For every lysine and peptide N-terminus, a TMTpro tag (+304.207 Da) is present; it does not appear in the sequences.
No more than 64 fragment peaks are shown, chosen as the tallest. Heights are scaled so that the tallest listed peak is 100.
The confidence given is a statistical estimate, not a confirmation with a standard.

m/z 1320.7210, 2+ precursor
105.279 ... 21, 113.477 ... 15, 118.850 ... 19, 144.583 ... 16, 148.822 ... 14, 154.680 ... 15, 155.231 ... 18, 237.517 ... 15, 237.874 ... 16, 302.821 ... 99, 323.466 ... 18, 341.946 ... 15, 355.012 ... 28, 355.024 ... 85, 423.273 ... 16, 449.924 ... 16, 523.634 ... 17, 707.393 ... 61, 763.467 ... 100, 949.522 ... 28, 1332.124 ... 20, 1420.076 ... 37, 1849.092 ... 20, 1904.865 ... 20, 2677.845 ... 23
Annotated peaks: y4 (763.467); b4 (707.393); b6 +LE (949.522)
Sequence: SSLDLEVGEIASDGSIPTNK
Probability: 0.60
Close rivals: none of these (0.40)
Observed mass: 2639.427 Da

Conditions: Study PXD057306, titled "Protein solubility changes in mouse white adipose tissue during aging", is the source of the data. Taxon: Mus musculus. Conditions of this sample: run type: fraction series; material: white adipose tissue; fraction: basic pH reverse phase fraction 26. Enzymatic digestion was performed using trypsin. Setup: Q Exactive HF, HCD.